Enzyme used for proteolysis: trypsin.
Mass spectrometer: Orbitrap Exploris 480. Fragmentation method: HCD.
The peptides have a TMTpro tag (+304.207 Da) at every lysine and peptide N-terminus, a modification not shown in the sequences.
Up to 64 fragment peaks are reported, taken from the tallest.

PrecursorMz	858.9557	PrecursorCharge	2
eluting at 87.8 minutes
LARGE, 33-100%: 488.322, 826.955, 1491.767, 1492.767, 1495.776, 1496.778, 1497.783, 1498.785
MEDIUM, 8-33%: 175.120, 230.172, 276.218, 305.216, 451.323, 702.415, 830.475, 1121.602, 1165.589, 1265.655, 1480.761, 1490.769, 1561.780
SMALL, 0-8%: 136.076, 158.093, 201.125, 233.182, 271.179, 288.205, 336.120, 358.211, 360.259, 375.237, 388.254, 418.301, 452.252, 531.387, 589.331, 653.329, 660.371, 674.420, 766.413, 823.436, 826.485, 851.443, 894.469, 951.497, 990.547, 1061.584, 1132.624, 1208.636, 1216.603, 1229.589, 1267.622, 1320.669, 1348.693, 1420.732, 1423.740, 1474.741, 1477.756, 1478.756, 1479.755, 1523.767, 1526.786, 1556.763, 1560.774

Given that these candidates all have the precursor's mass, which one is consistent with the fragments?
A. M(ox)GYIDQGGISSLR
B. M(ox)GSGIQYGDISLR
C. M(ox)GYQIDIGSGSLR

Select B (M(ox)GSGIQYGDISLR). Matched b and y ion counts: 6 for A, 15 for B and 6 for C.

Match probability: 99%
What each peak is: imm. Y (136.08) | y1-NH3 (158.09) | y1 (175.12) | y2-NH3 (271.18) | y2 (288.21) | whole tag (305.22) | YGD internal (336.12) | y3-NH3 (358.21) | y3 (375.24) | b1 (452.25) | y4 (488.32) | b4-CH4SO (589.33) | b4 (653.33) | y6 (660.37) | b5-CH4SO (702.42) | b5 (766.41) | y7 (823.44) | p-CH4SO++ (826.96) | b6-CH4SO (830.48) | b6 (894.47) | y8 (951.50) | y10 (1121.60) | b9-CH4SO (1165.59) | y11 (1208.64) | b9 (1229.59) | y12 (1265.66)